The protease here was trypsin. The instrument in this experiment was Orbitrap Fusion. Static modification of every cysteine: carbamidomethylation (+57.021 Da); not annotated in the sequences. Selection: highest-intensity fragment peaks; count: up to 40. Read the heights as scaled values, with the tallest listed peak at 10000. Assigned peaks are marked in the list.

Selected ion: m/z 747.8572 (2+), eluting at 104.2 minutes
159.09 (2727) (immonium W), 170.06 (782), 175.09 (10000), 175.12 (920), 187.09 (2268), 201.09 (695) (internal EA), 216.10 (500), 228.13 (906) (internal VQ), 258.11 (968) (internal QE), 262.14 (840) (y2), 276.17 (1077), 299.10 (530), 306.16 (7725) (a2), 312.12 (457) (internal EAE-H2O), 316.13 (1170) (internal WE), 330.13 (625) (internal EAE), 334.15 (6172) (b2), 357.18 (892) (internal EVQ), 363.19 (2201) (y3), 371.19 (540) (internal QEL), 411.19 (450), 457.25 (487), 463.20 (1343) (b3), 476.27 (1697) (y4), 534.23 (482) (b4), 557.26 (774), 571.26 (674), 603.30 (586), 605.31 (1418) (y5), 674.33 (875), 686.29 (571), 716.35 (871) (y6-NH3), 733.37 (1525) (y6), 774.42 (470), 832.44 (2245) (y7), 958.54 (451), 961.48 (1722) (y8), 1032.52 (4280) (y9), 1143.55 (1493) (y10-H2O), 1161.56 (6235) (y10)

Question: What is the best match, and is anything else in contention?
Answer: FWEAEVQELTDK
Confidence: 0.99
Lower-ranked matches: none

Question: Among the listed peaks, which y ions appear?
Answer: y2, y3, y4, y5, y6, y7, y8, y9 and y10.